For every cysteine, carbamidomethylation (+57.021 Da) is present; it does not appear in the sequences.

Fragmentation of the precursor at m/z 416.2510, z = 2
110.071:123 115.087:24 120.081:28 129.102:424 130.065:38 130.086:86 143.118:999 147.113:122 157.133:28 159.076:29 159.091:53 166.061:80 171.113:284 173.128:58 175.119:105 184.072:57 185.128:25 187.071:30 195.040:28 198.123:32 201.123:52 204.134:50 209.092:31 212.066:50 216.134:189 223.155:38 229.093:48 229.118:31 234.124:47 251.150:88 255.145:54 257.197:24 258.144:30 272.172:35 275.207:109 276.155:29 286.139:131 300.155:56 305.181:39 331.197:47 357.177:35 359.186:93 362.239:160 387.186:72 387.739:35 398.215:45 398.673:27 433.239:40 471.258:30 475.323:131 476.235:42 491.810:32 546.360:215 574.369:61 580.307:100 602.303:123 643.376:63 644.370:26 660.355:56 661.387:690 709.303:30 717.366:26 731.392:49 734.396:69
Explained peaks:
* 147.113 = y1 +K
* 275.207 = y2 +K
* 362.239 = y3 +S
* 475.323 = y4 +L
* 546.360 = y5 +A
* 661.387 = y6 +D
* 331.197 = y6^2
* 387.739 = y7^2 +L
* 171.113 = b2 +GL
* 286.139 = b3 +D
* 357.177 = b4 +A
* 129.102 = y1-18
* 130.086 = y1-17
* 257.197 = y2-18
* 643.376 = y6-18
* 143.118 = a2
* 258.144 = a3
* 157.133 = internal AL-28
* 159.076 = internal DA-28
* 173.128 = internal LS-28
* 185.128 = internal AL
* 187.071 = internal DA
* 198.123 = internal SK-18
* 201.123 = internal LS
* 216.134 = internal SK
* 229.118 = internal LD
* 300.155 = internal LDA
* 387.186 = internal DALS
Best candidate: GLDALSKK - confident, 99%
Modifications: none
Elemental formula: C36H66N10O12
Monoisotopic mass: 830.4862 Da
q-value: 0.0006
From protein: Ryanodine receptor 2 (RYR2, Q92736)
Species: Homo sapiens
Order taken from the database: none

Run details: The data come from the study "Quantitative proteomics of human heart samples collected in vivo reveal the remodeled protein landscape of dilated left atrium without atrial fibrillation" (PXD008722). The sample derives from Homo sapiens. The sample: material: right atrium biopsy; clinical group: mitral valve regurgitation; fraction: 8. Digestion enzyme: trypsin. Precursors were fragmented using HCD; instrument: Q Exactive.